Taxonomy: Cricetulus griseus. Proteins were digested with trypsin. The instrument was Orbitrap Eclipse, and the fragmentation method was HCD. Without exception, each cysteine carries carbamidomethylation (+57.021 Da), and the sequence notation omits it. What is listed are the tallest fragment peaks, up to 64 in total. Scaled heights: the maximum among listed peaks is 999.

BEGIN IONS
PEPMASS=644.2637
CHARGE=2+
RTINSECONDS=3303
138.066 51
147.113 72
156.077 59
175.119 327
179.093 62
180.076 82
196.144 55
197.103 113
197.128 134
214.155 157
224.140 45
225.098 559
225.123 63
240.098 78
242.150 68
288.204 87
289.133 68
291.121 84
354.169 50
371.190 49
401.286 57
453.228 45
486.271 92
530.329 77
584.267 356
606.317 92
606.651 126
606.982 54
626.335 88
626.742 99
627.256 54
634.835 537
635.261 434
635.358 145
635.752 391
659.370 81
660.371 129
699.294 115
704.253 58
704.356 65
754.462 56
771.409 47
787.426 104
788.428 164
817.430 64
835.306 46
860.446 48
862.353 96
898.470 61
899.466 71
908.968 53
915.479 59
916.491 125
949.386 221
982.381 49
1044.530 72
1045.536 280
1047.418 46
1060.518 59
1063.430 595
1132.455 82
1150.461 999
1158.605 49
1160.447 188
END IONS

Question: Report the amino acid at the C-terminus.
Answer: R = arginine.

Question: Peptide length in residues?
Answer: Residue count: 10.

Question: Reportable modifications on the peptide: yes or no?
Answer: No, none to report.

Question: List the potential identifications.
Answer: {"HSNSYDMFMR": "99%"}

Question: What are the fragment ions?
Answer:
- y1, 175.119
- y3, 453.228
- y4, 584.267
- y5, 699.294
- y6, 862.353
- y7, 949.386
- y8, 1063.430
- y9, 1150.461
- b2, 225.098
- b6, 704.253
- b7, 835.306
- b8, 982.381
- y2-NH3, 289.133
- y9-H2O, 1132.455
- a2, 197.103
- precursor-H2O(2+), 635.261
- precursor-NH3(2+), 635.752
Likely also present: QLEQQEEILR (2+, m/z 643.34): b2 242.150, y2 288.204, b3 371.190, y3 401.286, y4 530.329, y5 659.370, y6 787.426, y8 1044.530